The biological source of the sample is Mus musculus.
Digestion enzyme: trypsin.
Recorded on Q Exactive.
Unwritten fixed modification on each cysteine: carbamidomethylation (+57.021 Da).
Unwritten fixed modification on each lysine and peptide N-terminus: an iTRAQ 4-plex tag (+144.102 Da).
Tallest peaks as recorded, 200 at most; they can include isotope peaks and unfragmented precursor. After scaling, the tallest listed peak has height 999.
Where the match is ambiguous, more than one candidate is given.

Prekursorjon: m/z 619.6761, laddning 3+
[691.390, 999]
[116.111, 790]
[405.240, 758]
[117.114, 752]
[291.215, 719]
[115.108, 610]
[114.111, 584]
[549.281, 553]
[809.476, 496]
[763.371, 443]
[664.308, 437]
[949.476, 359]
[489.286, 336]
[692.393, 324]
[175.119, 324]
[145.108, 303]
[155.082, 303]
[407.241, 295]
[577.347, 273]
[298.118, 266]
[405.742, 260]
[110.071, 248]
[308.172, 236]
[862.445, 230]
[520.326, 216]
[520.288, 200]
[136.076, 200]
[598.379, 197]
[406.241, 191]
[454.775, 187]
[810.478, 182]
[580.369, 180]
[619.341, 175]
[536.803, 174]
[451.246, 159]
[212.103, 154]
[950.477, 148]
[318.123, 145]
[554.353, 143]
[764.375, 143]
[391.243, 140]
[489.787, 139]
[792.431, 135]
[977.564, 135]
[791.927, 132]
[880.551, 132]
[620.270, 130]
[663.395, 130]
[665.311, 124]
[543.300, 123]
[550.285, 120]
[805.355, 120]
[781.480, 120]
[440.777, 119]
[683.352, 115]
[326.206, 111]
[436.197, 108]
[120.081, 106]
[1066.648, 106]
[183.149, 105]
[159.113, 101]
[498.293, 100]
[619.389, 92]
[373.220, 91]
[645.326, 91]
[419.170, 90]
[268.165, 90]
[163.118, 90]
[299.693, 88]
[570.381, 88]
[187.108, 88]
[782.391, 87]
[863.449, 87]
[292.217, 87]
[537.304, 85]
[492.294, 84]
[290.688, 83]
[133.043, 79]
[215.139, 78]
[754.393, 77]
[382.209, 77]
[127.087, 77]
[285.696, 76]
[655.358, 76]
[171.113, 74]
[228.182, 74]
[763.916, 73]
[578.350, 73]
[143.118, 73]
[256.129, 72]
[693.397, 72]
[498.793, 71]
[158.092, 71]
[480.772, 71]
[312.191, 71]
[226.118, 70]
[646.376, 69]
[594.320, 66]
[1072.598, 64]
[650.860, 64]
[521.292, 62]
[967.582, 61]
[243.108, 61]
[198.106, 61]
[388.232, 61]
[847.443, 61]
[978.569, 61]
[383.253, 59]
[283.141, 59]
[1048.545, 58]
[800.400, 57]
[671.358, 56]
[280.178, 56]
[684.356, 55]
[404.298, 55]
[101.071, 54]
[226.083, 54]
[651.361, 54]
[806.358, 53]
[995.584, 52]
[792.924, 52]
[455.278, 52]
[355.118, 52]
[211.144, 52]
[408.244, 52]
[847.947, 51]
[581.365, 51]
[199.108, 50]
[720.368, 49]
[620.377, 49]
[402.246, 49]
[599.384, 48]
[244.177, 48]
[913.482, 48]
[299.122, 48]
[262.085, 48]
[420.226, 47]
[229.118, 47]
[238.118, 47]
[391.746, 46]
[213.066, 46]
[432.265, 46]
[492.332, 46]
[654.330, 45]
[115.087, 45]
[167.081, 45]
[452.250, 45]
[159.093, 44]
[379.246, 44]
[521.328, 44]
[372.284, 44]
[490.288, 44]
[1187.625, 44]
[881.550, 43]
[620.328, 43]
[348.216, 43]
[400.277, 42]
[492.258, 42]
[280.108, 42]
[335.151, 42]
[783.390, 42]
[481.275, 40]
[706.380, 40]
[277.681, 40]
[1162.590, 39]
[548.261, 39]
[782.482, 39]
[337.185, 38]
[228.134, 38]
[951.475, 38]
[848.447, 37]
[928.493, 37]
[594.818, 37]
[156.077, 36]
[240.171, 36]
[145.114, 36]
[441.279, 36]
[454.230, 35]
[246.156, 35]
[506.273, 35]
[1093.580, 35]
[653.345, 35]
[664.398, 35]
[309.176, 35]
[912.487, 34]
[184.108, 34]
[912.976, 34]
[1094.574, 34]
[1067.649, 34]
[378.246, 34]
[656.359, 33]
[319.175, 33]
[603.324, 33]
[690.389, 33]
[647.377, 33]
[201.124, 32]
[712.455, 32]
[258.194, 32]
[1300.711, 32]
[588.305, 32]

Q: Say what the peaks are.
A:
- 114.111: reporter
- 115.108: reporter
- 116.111: reporter
- 117.114: reporter
- 133.043: immonium C(cam)
- 145.108: intact tag
- 158.092: y1-NH3
- 175.119: y1
- 290.688: b4-H2O++
- 299.693: b4++
- 318.123: y2-NH3
- 335.151: y2
- 348.216: b5++
- 372.284: a2
- 383.253: b2-NH3
- 400.277: b2
- 405.240: b6++
- 405.742: b6++ isotope
- 406.241: b6++ 2nd isotope
- 419.170: y3-NH3
- 436.197: y3
- 454.775: b7++
- 455.278: b7++ isotope
- 489.286: b8-H2O++
- 489.787: b8-H2O++ isotope
- 490.288: b8-H2O++ 2nd isotope
- 498.293: b8++
- 498.793: b8++ isotope
- 549.281: y4
- 550.285: y4 isotope
- 570.381: a4
- 580.369: b4-H2O
- 598.379: b4
- 599.384: b4 isotope
- 664.308: y5
- 665.311: y5 isotope
- 720.368: y13-H2O++
- 763.371: y6
- 764.375: y6 isotope
- 781.480: a6
- 782.482: a6 isotope
- 809.476: b6
- 810.478: b6 isotope
- 862.445: y7
- 863.449: y7 isotope
- 949.476: y8
- 950.477: y8 isotope
- 951.475: y8 2nd isotope
- 967.582: a8
- 977.564: b8-H2O
- 978.569: b8-H2O isotope
- 995.584: b8
- 1048.545: y9
- 1162.590: y10

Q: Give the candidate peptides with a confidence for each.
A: RVPTPNVSVVDLTCR
Reliability: 0.99
Other contenders: none close

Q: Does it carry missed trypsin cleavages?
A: Cleavage did not occur after R1; the total is 1.

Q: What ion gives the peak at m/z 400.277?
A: The ion observed at m/z 400.277 is b2. It represents the first 2 residues (RV), charge 1+.